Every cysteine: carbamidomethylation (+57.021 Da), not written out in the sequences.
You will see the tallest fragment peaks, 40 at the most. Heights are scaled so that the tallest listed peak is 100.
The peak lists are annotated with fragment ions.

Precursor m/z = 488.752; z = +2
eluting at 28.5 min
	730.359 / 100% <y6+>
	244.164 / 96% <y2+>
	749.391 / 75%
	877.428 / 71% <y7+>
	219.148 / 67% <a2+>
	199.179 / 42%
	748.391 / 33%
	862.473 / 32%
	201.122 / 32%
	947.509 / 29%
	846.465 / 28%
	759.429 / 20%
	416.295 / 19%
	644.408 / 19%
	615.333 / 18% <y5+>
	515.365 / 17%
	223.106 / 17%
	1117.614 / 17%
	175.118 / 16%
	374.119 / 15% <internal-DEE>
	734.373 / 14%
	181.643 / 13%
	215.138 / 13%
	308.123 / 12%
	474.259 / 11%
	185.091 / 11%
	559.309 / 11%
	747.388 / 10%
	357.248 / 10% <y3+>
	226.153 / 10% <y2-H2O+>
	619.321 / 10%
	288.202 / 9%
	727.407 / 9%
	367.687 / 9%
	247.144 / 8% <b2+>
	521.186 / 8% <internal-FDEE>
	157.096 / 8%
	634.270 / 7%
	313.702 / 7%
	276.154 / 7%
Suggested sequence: VFDEELPK
P(correct): 0.99
Other contenders: none in contention
Modifications: none
Monoisotopic mass: 975.4913 Da
Matched intensity: 42%
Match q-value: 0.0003
From protein: Nucleoporin NUP133 (NUP133, P36161)
Taxon: Saccharomyces cerevisiae
Precursor neutral mass: 975.489 Da
Order taken from the database: P7-K8

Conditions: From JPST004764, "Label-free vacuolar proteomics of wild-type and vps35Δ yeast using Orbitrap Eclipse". The sample comes from Saccharomyces cerevisiae. The sample: strain: BY4741; material: isolated vacuoles; genotype: vps35 deletion; time: stationary phase. The proteins had been digested by trypsin. Fragmentation: HCD; instrument: Orbitrap Eclipse.